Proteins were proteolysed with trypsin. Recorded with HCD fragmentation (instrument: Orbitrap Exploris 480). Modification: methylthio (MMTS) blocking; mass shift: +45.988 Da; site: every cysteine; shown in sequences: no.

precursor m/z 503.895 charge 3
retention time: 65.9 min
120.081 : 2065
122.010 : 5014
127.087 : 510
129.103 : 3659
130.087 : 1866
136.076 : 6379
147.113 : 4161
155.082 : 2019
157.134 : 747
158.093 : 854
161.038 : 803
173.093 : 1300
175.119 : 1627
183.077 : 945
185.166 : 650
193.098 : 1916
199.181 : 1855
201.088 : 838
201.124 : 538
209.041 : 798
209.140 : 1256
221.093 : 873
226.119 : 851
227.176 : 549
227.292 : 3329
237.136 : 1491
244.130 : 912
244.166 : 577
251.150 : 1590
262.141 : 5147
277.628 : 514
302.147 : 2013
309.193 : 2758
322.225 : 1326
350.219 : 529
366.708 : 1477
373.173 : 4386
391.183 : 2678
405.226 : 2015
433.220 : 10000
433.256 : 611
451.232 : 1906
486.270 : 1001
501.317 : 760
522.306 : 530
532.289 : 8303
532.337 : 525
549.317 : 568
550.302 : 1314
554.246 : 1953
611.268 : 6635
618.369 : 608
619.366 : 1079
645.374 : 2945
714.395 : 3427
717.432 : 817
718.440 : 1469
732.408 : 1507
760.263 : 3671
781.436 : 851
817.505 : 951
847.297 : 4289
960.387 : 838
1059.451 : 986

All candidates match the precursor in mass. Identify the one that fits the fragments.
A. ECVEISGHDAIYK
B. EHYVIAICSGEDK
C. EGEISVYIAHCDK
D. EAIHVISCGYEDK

D, that is, EAIHVISCGYEDK. A count of matched b and y ions gives 1 for A, 3 for B, 2 for C and 14 for D.

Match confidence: 99%
Annotated peaks:
m/z 433.220: b4-H2O
m/z 532.289: b5-H2O
m/z 611.268: y5
m/z 136.076: imm Y
m/z 262.141: y2
m/z 373.173: y3-H2O
m/z 847.297: y7
m/z 147.113: y1
m/z 760.263: y6
m/z 129.103: y1-H2O
m/z 645.374: b6-H2O
m/z 391.183: y3
m/z 554.246: y4
m/z 193.098: int GY-CO
m/z 451.232: b4
m/z 130.087: y1-NH3
m/z 251.150: int IH
m/z 732.408: b7-H2O
m/z 237.136: int HV
m/z 366.708: b7-H2O++
m/z 550.302: b5
m/z 173.093: a2
m/z 209.140: int HV-CO
m/z 1059.451: y9
m/z 183.077: b2-H2O
m/z 244.130: y2-H2O
m/z 221.093: int GY
m/z 226.119: b4++
m/z 201.088: b2
m/z 960.387: y8
m/z 201.124: int IS
m/z 522.306: a5
m/z 350.219: int IHV
m/z 277.628: y4++